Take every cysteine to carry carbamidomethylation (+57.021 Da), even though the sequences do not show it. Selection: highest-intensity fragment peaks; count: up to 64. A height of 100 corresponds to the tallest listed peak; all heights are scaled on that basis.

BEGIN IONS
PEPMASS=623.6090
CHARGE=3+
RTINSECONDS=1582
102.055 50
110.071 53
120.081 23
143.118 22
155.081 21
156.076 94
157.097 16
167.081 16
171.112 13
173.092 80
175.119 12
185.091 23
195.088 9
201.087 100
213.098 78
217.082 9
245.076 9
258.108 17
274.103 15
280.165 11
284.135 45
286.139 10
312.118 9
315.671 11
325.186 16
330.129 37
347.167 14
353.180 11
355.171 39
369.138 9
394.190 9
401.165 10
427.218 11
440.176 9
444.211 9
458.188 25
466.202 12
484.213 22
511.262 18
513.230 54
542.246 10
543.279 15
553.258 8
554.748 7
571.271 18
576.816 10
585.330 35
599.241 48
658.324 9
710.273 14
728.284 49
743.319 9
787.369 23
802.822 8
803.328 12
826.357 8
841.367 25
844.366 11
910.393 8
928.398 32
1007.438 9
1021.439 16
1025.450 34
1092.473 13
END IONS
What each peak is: 156.076 y1, 213.098 y2, 284.135 y3, 355.171 y4, 484.213 y5, 599.241 y6, 728.284 y7, 841.367 y8, 928.398 y9, 1025.450 y10, 513.230 y10 2+, 201.087 b2, 330.129 b3, 401.165 b4, 458.188 b5, 571.271 b6, 743.319 b8, 844.366 b9, 195.088 y2-H2O, 466.202 y5-H2O, 710.273 y7-H2O, 910.393 y9-H2O, 1007.438 y10-H2O, 554.748 y11-H2O 2+, 312.118 b3-H2O, 440.176 b5-H2O, 553.258 b6-H2O, 826.357 b9-H2O, 173.092 a2, 543.279 a6, 143.118 internal-GI-CO, 157.097 internal-PS-CO, 167.081 internal-PS-H2O, 171.112 internal-GI, 185.091 internal-PS, 217.082 internal-DT, 245.076 internal-ED, 258.108 internal-EAG, 274.103 internal-GDT, 286.139 internal-IGD, 427.218 internal-PSLE, 542.246 internal-PSLED, 102.055 imm E, 110.071 imm H
Leading candidate: AEEAGIGDTPSLEDEAAGH (0.99)
Mods: none
Monoisotopic mass: 1867.8072 Da
Precursor mass error: -1.1 ppm
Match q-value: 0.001
Organism: Homo sapiens
Precursor neutral mass: 1867.805 Da
Specificity: one end was not made by the enzyme

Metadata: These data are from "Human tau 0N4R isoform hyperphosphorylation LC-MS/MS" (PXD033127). Sample organism: Homo sapiens. The protease used was trypsin. Run on Q Exactive.